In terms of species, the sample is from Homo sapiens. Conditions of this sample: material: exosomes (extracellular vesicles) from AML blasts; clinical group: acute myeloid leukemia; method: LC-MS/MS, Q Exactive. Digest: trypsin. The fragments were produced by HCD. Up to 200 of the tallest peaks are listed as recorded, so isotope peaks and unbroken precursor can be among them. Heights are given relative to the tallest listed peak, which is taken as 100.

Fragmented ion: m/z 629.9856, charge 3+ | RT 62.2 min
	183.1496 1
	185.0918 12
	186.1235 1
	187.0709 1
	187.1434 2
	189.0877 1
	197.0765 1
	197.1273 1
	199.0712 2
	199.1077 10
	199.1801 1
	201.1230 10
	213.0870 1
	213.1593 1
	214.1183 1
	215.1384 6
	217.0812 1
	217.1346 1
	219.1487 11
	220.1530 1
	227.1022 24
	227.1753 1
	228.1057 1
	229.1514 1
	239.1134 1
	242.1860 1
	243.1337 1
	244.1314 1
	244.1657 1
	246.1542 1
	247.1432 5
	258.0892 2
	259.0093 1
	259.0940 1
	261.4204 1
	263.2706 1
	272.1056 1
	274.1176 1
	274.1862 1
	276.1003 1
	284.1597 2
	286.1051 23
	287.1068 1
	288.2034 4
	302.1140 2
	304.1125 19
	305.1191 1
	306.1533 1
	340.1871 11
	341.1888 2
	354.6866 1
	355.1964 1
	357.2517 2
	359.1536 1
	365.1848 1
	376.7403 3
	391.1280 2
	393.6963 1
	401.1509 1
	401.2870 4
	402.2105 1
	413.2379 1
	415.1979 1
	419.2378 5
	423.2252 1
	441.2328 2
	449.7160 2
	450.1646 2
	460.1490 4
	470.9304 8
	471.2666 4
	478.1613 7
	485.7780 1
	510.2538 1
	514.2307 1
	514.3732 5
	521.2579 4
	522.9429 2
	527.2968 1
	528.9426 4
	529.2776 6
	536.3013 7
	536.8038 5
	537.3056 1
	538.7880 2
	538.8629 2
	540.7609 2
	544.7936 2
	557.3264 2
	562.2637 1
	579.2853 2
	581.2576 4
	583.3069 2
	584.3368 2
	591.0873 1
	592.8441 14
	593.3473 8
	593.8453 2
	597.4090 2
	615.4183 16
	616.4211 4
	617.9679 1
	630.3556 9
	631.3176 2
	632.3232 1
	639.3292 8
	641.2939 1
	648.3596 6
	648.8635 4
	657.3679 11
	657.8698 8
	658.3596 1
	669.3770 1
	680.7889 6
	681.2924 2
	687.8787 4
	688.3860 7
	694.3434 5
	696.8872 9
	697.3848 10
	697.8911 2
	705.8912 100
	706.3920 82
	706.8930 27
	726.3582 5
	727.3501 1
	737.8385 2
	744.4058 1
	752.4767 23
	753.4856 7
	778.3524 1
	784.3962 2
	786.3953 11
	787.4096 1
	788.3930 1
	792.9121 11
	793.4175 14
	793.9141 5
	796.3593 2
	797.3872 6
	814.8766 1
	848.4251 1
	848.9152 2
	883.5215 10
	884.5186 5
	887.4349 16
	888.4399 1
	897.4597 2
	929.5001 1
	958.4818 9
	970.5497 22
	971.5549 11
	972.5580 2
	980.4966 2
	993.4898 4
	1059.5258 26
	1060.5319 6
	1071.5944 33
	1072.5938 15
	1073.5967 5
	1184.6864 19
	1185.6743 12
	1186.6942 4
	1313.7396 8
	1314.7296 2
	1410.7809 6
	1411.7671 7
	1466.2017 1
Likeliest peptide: (carb)-SSEMPELTSMHTLLLR
Chance of being right: 0.99
Modifications: carbamylation on the N-terminus
Formula: C79H134N22O27S2
Calculated monoisotopic mass: 1886.9230 Da
Bonds covered: 11 of 15
Protein match: Myeloperoxidase (MPO, P05164)
Measured neutral mass: 1886.935 Da
Order not shown by the fragments: S1-M4, L15-R16
Fragment ions:
* 187.1434 = internal LT-CO
* 189.0877 = internal TS
* 197.1273 = internal LT-H2O
* 199.0712 = internal SE-H2O
* 199.1077 = internal PE-CO
* 199.1801 = internal LL-CO
* 215.1384 = internal LT
* 217.0812 = internal SE
* 227.1022 = internal PE
* 227.1753 = internal LL
* 228.1057 = internal PE M+1
* 239.1134 = internal HT
* 243.1337 = internal EL
* 288.2034 = y2
* 340.1871 = internal PEL
* 341.1888 = internal PEL M+1
* 376.7403 = y6 2+
* 401.2870 = y3
* 441.2328 = internal PELT
* 450.1646 = a4
* 460.1490 = b4-H2O
* 478.1613 = b4
* 485.7780 = y8 2+
* 514.3732 = y4
* 527.2968 = y9-H2O 2+
* 536.3013 = y9 2+
* 536.8038 = y9 2+ M+1
* 537.3056 = y9 2+ M+2
* 584.3368 = y10-NH3 2+
* 592.8441 = y10 2+
* 593.3473 = y10 2+ M+1
* 593.8453 = y10 2+ M+2
* 597.4090 = y5-H2O
* 615.4183 = y5
* 616.4211 = y5 M+1
* 648.3596 = y11-H2O 2+
* 648.8635 = y11-H2O 2+ M+1
* 657.3679 = y11 2+
* 657.8698 = y11 2+ M+1
* 696.8872 = y12-H2O 2+
* 697.3848 = y12-NH3 2+
* 697.8911 = y12-NH3 2+ M+1
* 705.8912 = y12 2+
* 706.3920 = y12 2+ M+1
* 706.8930 = y12 2+ M+2
* 752.4767 = y6
* 753.4856 = y6 M+1
* 883.5215 = y7
* 884.5186 = y7 M+1
* 970.5497 = y8
* 971.5549 = y8 M+1
* 972.5580 = y8 M+2
* 1071.5944 = y9
* 1072.5938 = y9 M+1
* 1073.5967 = y9 M+2
* 1184.6864 = y10
* 1313.7396 = y11
* 1410.7809 = y12